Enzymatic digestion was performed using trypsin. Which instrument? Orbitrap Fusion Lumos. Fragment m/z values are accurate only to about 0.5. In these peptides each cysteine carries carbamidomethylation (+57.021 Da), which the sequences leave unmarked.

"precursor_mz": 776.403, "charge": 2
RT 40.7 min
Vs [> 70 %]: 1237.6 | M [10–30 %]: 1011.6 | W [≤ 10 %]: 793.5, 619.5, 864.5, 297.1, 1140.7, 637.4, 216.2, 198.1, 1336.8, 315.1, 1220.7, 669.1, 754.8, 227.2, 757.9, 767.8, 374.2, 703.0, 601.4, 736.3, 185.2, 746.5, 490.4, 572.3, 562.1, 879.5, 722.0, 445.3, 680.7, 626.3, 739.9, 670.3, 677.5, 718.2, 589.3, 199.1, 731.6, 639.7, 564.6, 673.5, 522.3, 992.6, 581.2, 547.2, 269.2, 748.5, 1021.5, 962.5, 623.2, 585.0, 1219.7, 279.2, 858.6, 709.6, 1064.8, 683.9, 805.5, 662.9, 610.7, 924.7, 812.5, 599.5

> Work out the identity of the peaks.
y5 637.4
y7 793.5
y8 864.5
y9 1011.6
y10 1140.7
y11 1237.6
y11 2+ 619.5
y12 1336.8
y12 2+ 669.1
b2 216.2
b3 315.1
y11-NH3 1220.7
b2-H2O 198.1
b3-H2O 297.1

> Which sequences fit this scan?
NTVPEFAGVFLMAR (99%)

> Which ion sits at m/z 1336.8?
That peak, m/z 1336.8, is y12: the last 12 residues (VPEFAGVFLMAR), charge 1+.

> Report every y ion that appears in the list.
y5, y7, y8, y9, y10, y11 and y12.

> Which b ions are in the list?
b2 and b3.

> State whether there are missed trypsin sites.
None were missed.